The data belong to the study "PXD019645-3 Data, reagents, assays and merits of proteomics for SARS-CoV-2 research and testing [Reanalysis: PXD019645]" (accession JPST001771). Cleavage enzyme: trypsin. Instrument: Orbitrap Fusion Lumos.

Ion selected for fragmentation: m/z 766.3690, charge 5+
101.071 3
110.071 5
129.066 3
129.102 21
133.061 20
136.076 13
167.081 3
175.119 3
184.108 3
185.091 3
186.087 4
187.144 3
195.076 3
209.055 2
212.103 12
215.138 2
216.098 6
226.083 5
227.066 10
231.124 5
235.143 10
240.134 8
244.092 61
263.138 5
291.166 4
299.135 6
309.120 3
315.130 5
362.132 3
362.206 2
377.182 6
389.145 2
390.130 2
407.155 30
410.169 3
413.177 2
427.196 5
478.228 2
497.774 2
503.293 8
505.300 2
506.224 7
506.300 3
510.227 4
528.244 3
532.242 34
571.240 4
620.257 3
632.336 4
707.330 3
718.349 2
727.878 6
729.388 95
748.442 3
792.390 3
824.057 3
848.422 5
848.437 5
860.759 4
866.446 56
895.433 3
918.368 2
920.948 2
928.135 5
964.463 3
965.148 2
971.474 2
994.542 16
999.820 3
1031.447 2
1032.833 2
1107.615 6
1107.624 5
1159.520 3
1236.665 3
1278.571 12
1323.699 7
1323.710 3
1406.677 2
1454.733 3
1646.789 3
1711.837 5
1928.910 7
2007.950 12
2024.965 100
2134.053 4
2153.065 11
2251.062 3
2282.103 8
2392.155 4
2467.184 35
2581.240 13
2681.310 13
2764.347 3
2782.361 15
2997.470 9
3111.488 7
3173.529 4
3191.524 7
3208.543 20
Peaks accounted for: {"Imm-Q": 101.071, "Imm-H": 110.071, "Imm-Y": 136.076, "internal PS-H2O": 167.081, "y1+": 175.119, "internal NP-CO": 184.108, "internal PS": 185.091, "internal GQ": 186.087, "internal TL-CO": 187.144, "internal NP": 212.103, "internal TL": 215.138, "a2+": 216.098, "b2-H2O+": 226.083, "b2-NH3+": 227.066, "internal YV-CO": 235.143, "b2+": 244.092, "internal YV": 263.138, "internal PNS": 299.135, "internal GQE": 315.130, "internal YVN": 377.182, "b3-H2O+": 389.145, "b3-NH3+": 390.130, "b3+": 407.155, "internal NPNS": 413.177, "internal PNSQ": 427.196, "a4+": 478.228, "y8++": 497.774, "y4+": 503.293, "b4+": 506.224, "internal PNSQT": 528.244, "y5+": 632.336, "y12++": 727.878, "y6+": 729.388, "y13++": 792.390, "y7-H2O+": 848.437, "y22+++": 860.759, "y7+": 866.446, "y15++": 920.948, "y24+++": 928.135, "y16++": 964.463, "y8+": 994.542, "y26+++": 999.820, "y9+": 1107.624, "y10+": 1236.665, "y11+": 1323.699, "y12+": 1454.733, "y14+": 1711.837, "y17-NH3+": 2007.950, "y17+": 2024.965, "y18+": 2153.065, "y19+": 2282.103, "y20-H2O+": 2392.155, "y21+": 2467.184, "y23+": 2681.310, "y24-H2O+": 2764.347, "y24+": 2782.361, "y26+": 2997.470, "y27+": 3111.488, "y28-NH3+": 3191.524, "y28+": 3208.543}
ID: DQYVNPNSQTTLGQEKPSEQEMSEIKHPETINR
Conf.: 0.99
Monoisotopic mass: 3826.8068 Da
Mass error: +0.5 ppm
Matched intensity: 76%
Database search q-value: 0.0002
Precursor neutral mass: 3826.809 Da